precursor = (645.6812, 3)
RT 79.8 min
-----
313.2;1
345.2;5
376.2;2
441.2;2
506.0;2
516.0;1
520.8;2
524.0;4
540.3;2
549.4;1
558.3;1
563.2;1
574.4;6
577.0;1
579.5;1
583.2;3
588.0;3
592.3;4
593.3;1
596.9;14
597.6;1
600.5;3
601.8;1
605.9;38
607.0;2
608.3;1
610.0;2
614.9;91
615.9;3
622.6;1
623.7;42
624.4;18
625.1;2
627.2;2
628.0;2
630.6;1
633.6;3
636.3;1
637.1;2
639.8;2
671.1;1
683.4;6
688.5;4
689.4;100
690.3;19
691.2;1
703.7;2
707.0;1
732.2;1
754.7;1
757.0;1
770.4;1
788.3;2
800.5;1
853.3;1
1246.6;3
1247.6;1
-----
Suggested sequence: STFSFSMTK(+229.16)PSEK(+229.16)
Posterior probability: 0.99
Mods: a TMT 6/10/11-plex tag on K9 and a TMT 6/10/11-plex tag on K13
Elemental formula: C81[13C]8H141N17[15N]2O26S
Calculated mass: 1934.0225 Da
Intensity explained: 66%
Cleavages seen: 5 of 12
Observed mass: 1934.022 Da
Order not shown by the fragments: S1-T2, F3-F5, S6-T8, S11-K13
Explained peaks: y4^2+ = 345.2; y5^2+ = 524.0; y11^3+ = 583.2; y3 = 592.3; y3 isotope = 593.3; b9-H2O^2+ = 614.9; b9^2+ = 623.7; y8^2+ = 683.4; y4 = 689.4; y4 isotope = 690.3; b9 = 1246.6; b9 isotope = 1247.6

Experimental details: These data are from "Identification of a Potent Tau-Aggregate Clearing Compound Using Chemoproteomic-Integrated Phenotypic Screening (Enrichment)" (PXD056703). Derived from Homo sapiens. Digestion was done with trypsin. Precursors were fragmented using CID; instrument: Orbitrap Fusion Lumos. Fragment tolerance: 0.5 m/z.